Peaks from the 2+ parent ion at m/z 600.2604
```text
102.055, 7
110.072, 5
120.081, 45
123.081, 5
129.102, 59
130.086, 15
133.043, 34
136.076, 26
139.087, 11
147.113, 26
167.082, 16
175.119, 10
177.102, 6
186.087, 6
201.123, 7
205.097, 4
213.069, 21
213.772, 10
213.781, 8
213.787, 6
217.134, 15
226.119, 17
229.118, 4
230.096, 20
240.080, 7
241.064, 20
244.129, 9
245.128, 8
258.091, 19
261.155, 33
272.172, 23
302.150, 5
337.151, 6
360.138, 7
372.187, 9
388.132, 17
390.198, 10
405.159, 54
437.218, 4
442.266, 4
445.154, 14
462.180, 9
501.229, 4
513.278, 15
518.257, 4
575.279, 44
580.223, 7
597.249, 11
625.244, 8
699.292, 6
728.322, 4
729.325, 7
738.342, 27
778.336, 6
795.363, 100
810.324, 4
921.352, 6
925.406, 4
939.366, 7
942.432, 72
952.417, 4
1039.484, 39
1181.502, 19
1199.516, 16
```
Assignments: 147.113 y1+ | 261.155 y2+ | 390.198 y3+ | 518.257 y4+ | 575.279 y5+ | 738.342 y6+ | 795.363 y7+ | 942.432 y8+ | 1039.484 y9+ | 258.091 b2+ | 405.159 b3+ | 462.180 b4+ | 625.244 b5+ | 810.324 b7+ | 939.366 b8+ | 129.102 y1-H2O+ | 130.086 y1-NH3+ | 244.129 y2-NH3+ | 372.187 y3-H2O+ | 501.229 y4-NH3+ | 778.336 y7-NH3+ | 925.406 y8-NH3+ | 240.080 b2-H2O+ | 921.352 b8-H2O+ | 133.043 a1+ | 230.096 a2+ | 597.249 a5+ | 1199.516 precursor+ | 177.102 internal FG-CO | 186.087 internal GQ | 205.097 internal FG | 217.134 internal PF-CO | 245.128 internal PF | 302.150 internal PFG | 102.055 E immonium | 120.081 F immonium | 136.076 Y immonium
Peptide: C(+57.02)PFGYGQENK
Probability correct: 99%
Runners-up: none in contention
Elemental formula: C52H74N14O17S; Matched intensity: 74%; Backbone bonds with an ion: 9 of 9; Neutral mass: 1198.506 Da; Order taken from the database: none

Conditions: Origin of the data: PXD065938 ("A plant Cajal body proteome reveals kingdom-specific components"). The origin of the sample is Nicotiana benthamiana. Recorded for this sample: material: leaf; extract: streptavidin-enriched biotinylated proteins; treatment: biotin labelling; method: Q Exactive HF, top7; pooled peak list. The peptides come from proteins digested with trypsin. Fragment peaks have been charge-reduced to 1+ wherever their charge could be determined.